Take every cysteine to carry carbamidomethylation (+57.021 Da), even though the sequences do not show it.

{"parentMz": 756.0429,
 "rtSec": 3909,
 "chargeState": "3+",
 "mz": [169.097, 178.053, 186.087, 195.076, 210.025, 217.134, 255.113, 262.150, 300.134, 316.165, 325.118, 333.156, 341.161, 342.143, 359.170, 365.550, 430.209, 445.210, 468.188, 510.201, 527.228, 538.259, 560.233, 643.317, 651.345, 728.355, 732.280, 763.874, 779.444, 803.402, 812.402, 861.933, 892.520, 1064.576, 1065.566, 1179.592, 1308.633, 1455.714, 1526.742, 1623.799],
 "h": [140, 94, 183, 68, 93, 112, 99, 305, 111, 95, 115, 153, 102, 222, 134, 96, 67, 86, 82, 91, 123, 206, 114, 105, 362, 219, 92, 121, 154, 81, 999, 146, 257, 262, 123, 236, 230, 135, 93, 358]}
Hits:
#1 NPFGQVPAFEDGDLKLFESR (prob. 99%)
Theoretical neutral mass: 2265.1066 Da | Error: +0.1 ppm | Cleavages seen: 13 of 19 | Order taken from the database: N1-F3, G4-Q5, G12-D13, F17-E18, S19-R20
Peak annotations: 262.150 [y2], 538.259 [y4], 651.345 [y5], 779.444 [y6], 892.520 [y7], 1064.576 [y9], 1179.592 [y10], 1308.633 [y11], 1455.714 [y12], 728.355 [y12 2+], 1526.742 [y13], 763.874 [y13 2+], 1623.799 [y14], 812.402 [y14 2+], 861.933 [y15 2+], 359.170 [b3], 643.317 [b6], 803.402 [y14-H2O 2+], 195.076 [b2-NH3], 341.161 [b3-H2O], 342.143 [b3-NH3], 527.228 [b5-NH3], 169.097 [int. PA], 186.087 [int. GQ], 316.165 [int. PAF], 333.156 [int. FGQ], 430.209 [int. PFGQ], 445.210 [int. PAFE], 560.233 [int. PAFED]

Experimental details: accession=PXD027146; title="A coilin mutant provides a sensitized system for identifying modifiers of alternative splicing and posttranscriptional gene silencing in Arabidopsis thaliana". In terms of species, the sample is from Arabidopsis thaliana. Recorded for this sample: strain: Col-0; material: seedlings; time: 2 weeks old. Cleavage enzyme: trypsin. Peptides were fragmented with HCD and the spectra were recorded on Q Exactive.